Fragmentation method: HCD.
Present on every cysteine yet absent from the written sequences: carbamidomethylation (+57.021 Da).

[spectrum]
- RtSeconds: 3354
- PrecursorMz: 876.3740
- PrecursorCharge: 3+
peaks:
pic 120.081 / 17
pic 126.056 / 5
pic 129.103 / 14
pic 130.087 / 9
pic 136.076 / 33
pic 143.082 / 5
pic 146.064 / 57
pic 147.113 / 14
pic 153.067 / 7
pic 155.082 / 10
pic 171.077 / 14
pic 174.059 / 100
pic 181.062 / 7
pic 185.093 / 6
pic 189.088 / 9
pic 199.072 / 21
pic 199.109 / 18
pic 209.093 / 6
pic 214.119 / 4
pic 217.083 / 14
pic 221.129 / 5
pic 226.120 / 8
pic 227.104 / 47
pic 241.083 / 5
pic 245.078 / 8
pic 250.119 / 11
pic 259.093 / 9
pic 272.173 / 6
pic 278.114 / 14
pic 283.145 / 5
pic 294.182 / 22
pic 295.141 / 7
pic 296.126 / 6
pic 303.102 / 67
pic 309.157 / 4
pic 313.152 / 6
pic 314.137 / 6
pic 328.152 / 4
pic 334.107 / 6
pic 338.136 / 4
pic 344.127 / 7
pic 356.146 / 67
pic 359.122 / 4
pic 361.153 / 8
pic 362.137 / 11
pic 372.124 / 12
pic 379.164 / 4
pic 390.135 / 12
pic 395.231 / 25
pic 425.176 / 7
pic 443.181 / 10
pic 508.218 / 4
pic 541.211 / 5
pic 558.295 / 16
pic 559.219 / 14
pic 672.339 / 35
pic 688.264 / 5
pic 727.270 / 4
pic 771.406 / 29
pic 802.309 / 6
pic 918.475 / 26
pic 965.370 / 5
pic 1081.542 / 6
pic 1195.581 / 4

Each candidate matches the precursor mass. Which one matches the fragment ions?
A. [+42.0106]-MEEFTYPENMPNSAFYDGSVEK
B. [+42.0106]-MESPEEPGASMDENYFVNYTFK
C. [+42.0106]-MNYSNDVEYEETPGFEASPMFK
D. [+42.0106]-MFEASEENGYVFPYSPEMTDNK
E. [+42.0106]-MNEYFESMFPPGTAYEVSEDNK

Option B. The b and y ions that match come to 3 for A, 12 for B, 3 for C, 2 for D and 3 for E.

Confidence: 99%
Peaks accounted for:
- 147.113: y1
- 294.182: y2
- 395.231: y3
- 558.295: y4
- 672.339: y5
- 771.406: y6
- 918.475: y7
- 1081.542: y8
- 1195.581: y9
- 174.059: b1
- 303.102: b2
- 390.135: b3
- 129.103: y1-H2O
- 130.087: y1-NH3
- 372.124: b3-H2O
- 727.270: b6-H2O
- 146.064: a1
- 362.137: a3
- 155.082: internal PG
- 185.093: internal SP
- 189.088: internal ES-CO
- 199.072: internal ES-H2O
- 199.109: internal PE-CO
- 209.093: internal PE-H2O
- 214.119: internal VN
- 217.083: internal ES
- 226.120: internal PGA
- 227.104: internal PE
- 241.083: internal EE-H2O
- 245.078: internal DE
- 250.119: internal NY-CO
- 259.093: internal EE
- 278.114: internal NY
- 296.126: internal ESP-H2O
- 313.152: internal PGAS
- 314.137: internal ESP
- 334.107: internal SMD
- 338.136: internal PEE-H2O
- 356.146: internal PEE
- 359.122: internal DEN
- 361.153: internal NYT-H2O
- 379.164: internal NYT
- 443.181: internal ESPE
- 559.219: internal PGASMD
- 120.081: immonium F
- 136.076: immonium Y